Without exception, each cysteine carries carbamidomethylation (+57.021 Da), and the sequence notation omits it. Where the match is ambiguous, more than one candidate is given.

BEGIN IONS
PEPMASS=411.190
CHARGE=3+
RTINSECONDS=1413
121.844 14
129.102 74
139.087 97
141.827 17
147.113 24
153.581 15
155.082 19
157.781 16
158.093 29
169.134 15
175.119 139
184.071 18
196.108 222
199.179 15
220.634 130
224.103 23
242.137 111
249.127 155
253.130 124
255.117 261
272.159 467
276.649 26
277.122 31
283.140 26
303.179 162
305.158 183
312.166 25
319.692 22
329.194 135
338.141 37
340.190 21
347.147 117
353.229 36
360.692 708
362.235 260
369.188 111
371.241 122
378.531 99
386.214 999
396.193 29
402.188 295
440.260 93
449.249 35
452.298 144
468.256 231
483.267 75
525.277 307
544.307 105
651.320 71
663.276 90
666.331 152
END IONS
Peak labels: 175.119: y1+ +R, 329.194: y3+ +GP, 386.214: y4+ +G, 483.267: y5+ +P, 242.137: y5++, 369.188: b3+ +DRP, 468.256: b4+ +V, 525.277: b5+ +G, 158.093: y1-NH3+, 312.166: y3-NH3+, 276.649: y6-H3PO4++, 305.158: y7-H3PO4++, 666.331: y8-H3PO4+, 283.140: b6-NH3++, 651.320: b7-H3PO4+, 440.260: a4+, 378.531: prec-H3PO4+++, 155.082: int. PG, 353.229: int. RPV
Peptide: DRPVGGS(+79.97)PGGPR - secure
Modified residues: phosphorylation on S7 | Calculated mass: 1230.5506 Da | Explained intensity: 43% | Backbone bonds with an ion: 7 of 11 | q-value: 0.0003 | From protein: E3 ubiquitin-protein ligase ZNRF2 (ZNRF2, Q8NHG8) | Residues: 129-140 | Taxon: Homo sapiens | Residues the ladder does not order: D1-P3, G6-S7, G10-P11

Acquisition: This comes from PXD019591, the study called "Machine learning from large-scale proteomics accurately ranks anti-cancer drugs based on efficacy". Source organism: Homo sapiens. The digest was prepared with trypsin. Instrument for these spectra: Q Exactive Plus.